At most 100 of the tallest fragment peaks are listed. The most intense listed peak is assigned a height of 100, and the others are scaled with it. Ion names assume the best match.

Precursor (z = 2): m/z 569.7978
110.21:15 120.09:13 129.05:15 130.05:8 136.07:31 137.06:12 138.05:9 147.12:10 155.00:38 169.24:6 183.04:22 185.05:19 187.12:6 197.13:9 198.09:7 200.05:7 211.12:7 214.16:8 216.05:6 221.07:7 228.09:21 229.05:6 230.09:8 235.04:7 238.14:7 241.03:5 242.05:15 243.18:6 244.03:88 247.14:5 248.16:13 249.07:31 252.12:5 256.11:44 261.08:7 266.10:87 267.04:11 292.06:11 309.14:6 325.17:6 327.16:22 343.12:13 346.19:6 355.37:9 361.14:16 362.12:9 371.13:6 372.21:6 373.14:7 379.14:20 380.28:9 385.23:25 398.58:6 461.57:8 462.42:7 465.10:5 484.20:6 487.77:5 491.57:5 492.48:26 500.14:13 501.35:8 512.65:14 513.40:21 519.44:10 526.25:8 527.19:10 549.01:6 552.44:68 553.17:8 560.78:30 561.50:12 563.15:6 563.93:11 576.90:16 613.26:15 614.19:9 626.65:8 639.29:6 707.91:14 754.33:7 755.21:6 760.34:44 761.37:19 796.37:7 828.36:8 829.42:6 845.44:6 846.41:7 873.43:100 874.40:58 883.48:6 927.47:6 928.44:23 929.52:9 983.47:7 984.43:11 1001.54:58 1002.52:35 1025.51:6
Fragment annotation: 120.09 [F immonium], 185.05 [y1], 248.16 [b2-H2O], 249.07 [b2-NH3], 256.11 [y2], 266.10 [b2], 361.14 [b3-H2O], 379.14 [b3], 385.23 [y3], 500.14 [y4], 526.25 [b4], 560.78 [precursor-H2O 2+], 613.26 [y5], 639.29 [b5], 754.33 [b6], 760.34 [y6], 761.37 [y6 13C], 873.43 [y7], 874.40 [y7 13C], 883.48 [b7], 983.47 [y8-H2O], 984.43 [y8-NH3], 1001.54 [y8], 1002.52 [y8 13C]
Assignment: HQIFLDEAR[Label:13C(6)15N(4)] - almost certain, 99%
Modified residues: a heavy SILAC label on R9 | Formula: C44[13C]6H77N11[15N]4O15 | Order not shown by the fragments: none

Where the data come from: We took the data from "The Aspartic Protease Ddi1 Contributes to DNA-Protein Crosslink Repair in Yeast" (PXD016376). Sample origin: Saccharomyces cerevisiae. The study asks whether the conserved aspartic protease Ddi1 helps repair DNA-protein crosslinks in budding yeast. Chromatin from yeast lacking WSS1 and DDI1, complemented with either wild-type DDI1 or the protease-dead ddi1-D220A and treated with hydroxyurea, was compared by SILAC proteomics. The sample: material: chromatin fraction. Enzymatic digestion was performed using trypsin. How were the spectra acquired? On Orbitrap Fusion, using HCD. Fragment tolerance: 0.5 m/z.